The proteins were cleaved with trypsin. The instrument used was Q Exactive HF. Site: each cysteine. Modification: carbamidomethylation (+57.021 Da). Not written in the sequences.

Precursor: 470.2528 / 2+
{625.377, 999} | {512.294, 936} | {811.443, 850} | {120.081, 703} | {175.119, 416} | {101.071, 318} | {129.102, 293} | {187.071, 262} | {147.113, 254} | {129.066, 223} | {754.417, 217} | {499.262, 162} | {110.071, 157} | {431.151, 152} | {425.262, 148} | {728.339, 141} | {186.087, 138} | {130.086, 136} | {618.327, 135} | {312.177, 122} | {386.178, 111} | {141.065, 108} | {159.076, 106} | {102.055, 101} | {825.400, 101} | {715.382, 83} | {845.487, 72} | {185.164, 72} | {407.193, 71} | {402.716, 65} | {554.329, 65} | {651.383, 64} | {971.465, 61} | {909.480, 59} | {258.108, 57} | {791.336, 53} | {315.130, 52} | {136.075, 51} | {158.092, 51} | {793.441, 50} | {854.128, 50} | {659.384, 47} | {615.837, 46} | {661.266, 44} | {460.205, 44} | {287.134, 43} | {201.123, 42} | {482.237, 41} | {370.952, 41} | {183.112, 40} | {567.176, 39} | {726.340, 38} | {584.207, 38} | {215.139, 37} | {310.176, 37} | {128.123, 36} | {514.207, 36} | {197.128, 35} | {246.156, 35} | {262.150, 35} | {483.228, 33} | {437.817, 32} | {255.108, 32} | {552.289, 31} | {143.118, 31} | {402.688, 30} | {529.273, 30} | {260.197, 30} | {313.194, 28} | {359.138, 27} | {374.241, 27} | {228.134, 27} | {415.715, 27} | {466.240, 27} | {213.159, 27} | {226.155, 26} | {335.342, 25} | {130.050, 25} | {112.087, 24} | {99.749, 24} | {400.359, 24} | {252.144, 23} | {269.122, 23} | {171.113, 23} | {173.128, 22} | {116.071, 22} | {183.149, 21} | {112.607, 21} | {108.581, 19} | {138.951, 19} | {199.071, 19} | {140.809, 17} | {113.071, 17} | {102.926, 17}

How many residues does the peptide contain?
Length: 9 residues.

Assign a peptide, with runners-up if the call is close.
GAGELSLHR (99%)

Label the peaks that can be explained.
101.071 (a2+) | 102.055 (Imm-E) | 110.071 (Imm-H) | 112.087 (Imm-R-NH3) | 129.066 (b2+) | 158.092 (a3+) | 159.076 (int. GE-CO) | 173.128 (int. LS-CO) | 175.119 (y1+) | 183.112 (int. LS-H2O) | 186.087 (b3+) | 187.071 (int. GE) | 201.123 (int. LS) | 258.108 (int. AGE) | 287.134 (a4+) | 312.177 (y2+) | 313.194 (y5++) | 315.130 (b4+) | 425.262 (y3+) | 512.294 (y4+) | 625.377 (y5+) | 754.417 (y6+) | 811.443 (y7+)

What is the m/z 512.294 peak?
The identity of the m/z 512.294 peak is y4+: the last 4 residues (SLHR), charge 1+.

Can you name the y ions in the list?
y1, y2, y3, y4, y5, y6 and y7.